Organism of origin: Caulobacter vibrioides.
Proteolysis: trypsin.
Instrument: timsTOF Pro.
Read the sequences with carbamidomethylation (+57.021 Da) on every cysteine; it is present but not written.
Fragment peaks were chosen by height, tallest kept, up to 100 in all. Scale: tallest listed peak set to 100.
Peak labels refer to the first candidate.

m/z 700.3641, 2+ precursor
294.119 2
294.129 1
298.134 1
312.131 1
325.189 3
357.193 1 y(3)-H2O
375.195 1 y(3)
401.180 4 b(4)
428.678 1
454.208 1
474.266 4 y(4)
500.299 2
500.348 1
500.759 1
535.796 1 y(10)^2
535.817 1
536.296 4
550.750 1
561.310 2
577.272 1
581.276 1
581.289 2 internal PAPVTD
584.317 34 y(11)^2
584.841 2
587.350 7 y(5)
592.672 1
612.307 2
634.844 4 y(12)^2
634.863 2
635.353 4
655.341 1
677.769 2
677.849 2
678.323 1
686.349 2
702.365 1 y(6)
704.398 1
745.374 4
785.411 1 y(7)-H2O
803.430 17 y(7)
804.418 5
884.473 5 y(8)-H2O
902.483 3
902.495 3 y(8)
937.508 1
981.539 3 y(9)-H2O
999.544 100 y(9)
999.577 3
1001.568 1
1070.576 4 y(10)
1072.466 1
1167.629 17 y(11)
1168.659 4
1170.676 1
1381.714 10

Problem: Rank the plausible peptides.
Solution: MTPAPVTDIVEAR [0.99]

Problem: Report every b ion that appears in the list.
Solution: b4.

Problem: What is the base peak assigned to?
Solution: The ion observed at m/z 999.544 is y(9). It represents the last 9 residues (PVTDIVEAR), charge 1+.